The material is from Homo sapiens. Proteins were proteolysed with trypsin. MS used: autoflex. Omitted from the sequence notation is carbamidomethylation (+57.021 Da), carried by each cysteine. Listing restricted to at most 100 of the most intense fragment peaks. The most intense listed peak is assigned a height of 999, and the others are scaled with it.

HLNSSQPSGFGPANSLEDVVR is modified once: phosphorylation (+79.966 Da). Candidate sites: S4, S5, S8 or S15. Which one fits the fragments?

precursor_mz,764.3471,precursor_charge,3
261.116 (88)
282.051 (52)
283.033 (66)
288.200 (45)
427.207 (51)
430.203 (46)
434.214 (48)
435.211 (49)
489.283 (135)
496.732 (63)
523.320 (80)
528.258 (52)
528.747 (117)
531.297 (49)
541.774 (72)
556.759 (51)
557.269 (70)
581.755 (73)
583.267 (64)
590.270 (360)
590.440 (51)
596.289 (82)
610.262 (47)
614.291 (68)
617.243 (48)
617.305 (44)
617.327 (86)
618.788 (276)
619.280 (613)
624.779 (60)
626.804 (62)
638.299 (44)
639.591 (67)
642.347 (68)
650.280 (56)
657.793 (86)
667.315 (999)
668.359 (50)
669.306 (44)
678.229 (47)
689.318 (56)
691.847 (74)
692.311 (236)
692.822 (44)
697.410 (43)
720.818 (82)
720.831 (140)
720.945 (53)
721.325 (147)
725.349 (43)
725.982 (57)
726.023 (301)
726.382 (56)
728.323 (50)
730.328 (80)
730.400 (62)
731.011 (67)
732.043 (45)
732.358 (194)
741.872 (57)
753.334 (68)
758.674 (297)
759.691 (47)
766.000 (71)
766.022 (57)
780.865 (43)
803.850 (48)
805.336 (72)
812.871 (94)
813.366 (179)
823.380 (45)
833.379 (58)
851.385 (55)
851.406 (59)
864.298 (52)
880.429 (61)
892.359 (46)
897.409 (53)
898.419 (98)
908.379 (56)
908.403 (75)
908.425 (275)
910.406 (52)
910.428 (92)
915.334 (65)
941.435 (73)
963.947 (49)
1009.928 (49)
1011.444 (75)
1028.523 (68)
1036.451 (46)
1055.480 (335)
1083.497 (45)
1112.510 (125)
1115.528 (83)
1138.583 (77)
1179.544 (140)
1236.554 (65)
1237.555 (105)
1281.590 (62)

Take y10²⁺ at 590.270, y11²⁺ at 618.788 and b10 at 1055.480: this evidence fits S15 and not S8. Putting the modification on S15 matches y10²⁺ at 590.270, b6 at 667.315 and b10 at 1055.480; putting it on S5 does not. Placement on S15 fits y10²⁺ at 590.270, b6 at 667.315 and b10 at 1055.480; placement on S4 does not. The modification is on S15: HLNSSQPSGFGPANS[Phospho]LEDVVR.

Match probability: 0.99
Ion assignments: 434.214: b4-H2O | 528.258: b10²⁺ | 556.759: b11²⁺ | 581.755: y10-NH3²⁺ | 590.270: y10²⁺ | 596.289: b12-H2O²⁺ | 610.262: y11-NH3²⁺ | 617.327: y5 | 618.788: y11²⁺ | 650.280: b6-NH3 | 667.315: b6 | 689.318: b14-NH3²⁺ | 692.311: y12²⁺ | 720.831: y13²⁺ | 730.400: y6 | 758.674: precursor-NH3³⁺ | 812.871: y15²⁺ | 813.366: y15²⁺ iso1 | 833.379: b8-H2O | 851.406: b8 | 880.429: a9 | 897.409: y7 | 908.425: b9 | 963.947: y18²⁺ | 1011.444: y8 | 1028.523: y20-H3PO4²⁺ | 1055.480: b10 | 1112.510: b11 | 1138.583: y11-H3PO4 | 1179.544: y10 | 1236.554: y11